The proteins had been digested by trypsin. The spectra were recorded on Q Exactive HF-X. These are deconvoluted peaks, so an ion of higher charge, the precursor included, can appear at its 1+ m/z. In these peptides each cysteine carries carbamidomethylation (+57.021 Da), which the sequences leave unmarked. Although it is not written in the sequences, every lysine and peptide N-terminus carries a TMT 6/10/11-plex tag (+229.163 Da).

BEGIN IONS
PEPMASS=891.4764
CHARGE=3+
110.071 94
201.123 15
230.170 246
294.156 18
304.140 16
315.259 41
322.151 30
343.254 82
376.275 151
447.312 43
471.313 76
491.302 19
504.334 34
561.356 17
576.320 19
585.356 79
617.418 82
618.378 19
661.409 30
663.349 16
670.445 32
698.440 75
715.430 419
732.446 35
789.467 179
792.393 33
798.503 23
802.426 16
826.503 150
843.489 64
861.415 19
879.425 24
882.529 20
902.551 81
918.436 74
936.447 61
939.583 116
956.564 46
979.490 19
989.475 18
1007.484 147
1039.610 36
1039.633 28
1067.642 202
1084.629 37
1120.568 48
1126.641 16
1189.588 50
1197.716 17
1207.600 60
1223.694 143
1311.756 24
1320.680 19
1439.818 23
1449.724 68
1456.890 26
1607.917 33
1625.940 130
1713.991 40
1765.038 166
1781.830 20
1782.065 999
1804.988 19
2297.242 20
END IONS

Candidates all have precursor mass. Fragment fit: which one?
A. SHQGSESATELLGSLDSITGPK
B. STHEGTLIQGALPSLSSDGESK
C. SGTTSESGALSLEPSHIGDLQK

C - SGTTSESGALSLEPSHIGDLQK.

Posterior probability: 99%
Peak identities: 110.071 is immonium H, 230.170 is tag ion, 304.140 is int(PSH-H2O), 322.151 is int(PSH), 376.275 is y1, 504.334 is y2, 576.320 is b4, 617.418 is y3, 663.349 is b5, 732.446 is y4, 789.467 is y5, 792.393 is b6, 861.415 is b7-H2O, 879.425 is b7, 902.551 is y6, 918.436 is b8-H2O, 936.447 is b8, 979.490 is a9, 989.475 is b9-H2O, 1007.484 is b9, 1039.610 is y7, 1120.568 is b10, 1126.641 is y8, 1189.588 is b11-H2O, 1207.600 is b11, 1223.694 is y9, 1320.680 is b12, 1449.724 is b13